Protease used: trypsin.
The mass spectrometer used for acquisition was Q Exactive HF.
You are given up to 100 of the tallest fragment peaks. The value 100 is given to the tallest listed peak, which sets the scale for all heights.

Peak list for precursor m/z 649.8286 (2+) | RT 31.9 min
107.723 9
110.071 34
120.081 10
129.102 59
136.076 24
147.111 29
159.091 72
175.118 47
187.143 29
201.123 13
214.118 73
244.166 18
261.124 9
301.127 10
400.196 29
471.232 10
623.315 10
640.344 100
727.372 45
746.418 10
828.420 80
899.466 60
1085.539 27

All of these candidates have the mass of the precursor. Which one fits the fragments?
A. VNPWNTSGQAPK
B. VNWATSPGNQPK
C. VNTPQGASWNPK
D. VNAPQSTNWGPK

Pick B, VNWATSPGNQPK.

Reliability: 99%
Labelled peaks: 640.344 = y6; 828.420 = y8; 214.118 = b2; 159.091 = imm W; 899.466 = y9; 129.102 = y1-H2O; 727.372 = y7; 400.196 = b3; 147.111 = y1; 1085.539 = y10; 244.166 = y2; 623.315 = y6-NH3; 471.232 = b4; 301.127 = int. NW